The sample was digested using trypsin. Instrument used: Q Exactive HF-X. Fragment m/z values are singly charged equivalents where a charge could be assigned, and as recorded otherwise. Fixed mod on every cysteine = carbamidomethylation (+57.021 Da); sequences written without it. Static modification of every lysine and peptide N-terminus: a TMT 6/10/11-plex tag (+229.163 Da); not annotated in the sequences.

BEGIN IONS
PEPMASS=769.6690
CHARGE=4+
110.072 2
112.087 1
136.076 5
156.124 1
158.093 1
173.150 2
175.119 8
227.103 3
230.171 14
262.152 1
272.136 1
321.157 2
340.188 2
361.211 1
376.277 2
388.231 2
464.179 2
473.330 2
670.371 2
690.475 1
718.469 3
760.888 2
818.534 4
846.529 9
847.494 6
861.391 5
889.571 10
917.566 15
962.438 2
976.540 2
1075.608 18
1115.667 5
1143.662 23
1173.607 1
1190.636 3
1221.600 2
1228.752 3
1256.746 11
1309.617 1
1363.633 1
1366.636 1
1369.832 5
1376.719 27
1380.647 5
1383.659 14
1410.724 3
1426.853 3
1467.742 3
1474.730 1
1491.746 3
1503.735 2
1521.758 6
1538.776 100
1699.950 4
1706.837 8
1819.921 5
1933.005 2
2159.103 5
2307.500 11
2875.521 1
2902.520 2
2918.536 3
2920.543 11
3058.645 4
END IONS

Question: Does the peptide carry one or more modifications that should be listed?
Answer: Yes, modified as follows: deamidation on N12.

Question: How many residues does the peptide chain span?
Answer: 22 residues.

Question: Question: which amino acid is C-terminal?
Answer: Arginine (R).

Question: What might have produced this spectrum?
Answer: MKQAPEILGSAN(deam)GKTPSCEVNR (0.99)

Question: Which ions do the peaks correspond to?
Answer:
- y1, 175.119
- y3, 388.231
- y7, 861.391
- y8, 962.438
- y10, 1376.719
- y11, 1491.746
- y14, 1706.837
- y15, 1819.921
- y16, 1933.005
- y18, 2159.103
- b1, 361.211
- b2, 718.469
- b3, 846.529
- b4, 917.566
- b6, 1143.662
- b7, 1256.746
- b8, 1369.832
- b9, 1426.853
- b12, 1699.950
- y1-NH3, 158.093
- y2-NH3, 272.136
- y11-NH3, 1474.730
- a2, 690.475
- a3, 818.534
- a4, 889.571
- a6, 1115.667
- a7, 1228.752
- internal PEI, 340.188
- imm(R-NH3), 112.087
- cleaved tag, 230.171